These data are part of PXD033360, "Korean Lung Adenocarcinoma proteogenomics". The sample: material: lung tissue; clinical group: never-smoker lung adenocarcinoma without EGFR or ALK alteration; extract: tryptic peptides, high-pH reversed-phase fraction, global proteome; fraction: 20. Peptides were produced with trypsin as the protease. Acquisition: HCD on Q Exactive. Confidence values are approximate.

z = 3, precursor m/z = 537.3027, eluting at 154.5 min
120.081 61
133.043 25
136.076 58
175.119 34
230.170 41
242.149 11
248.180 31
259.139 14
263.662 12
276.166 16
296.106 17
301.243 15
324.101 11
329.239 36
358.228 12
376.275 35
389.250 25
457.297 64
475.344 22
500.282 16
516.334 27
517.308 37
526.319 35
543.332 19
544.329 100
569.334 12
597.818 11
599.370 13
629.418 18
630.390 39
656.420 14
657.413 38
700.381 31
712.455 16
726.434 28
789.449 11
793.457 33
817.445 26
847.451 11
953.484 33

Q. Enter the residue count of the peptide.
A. A total of 11 residues.

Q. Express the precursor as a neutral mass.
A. 1608.886 Da, where the mass equals 3 times (m/z − 1.00728).

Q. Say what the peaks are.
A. y1 at 175.119, y2 at 276.166, y3 at 389.250, y4 at 517.308, y5 at 630.390, y6 at 793.457, y7 at 953.484, b1 at 329.239, b2 at 457.297, b3 at 544.329, b4 at 657.413, b5 at 817.445, y2-17 at 259.139, y4-17 at 500.282, b3-18 at 526.319, a1 at 301.243, a3 at 516.334, a4 at 629.418, a5 at 789.449, internal LQ at 242.149, internal C[Carbamidomethyl]Y-28 at 296.106, internal C[Carbamidomethyl]Y at 324.101, imm(C(cam)) at 133.043, imm(Y) at 136.076, cleaved tag at 230.170

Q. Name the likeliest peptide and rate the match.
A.
1. [TMT6plex]-VQSLC[Carbamidomethyl]YLQLTR (0.99)

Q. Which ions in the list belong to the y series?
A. y1, y2, y3, y4, y5, y6 and y7.

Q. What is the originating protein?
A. WD repeat and FYVE domain-containing protein 1 (WDFY1, Q8IWB7), residues 245 to 255.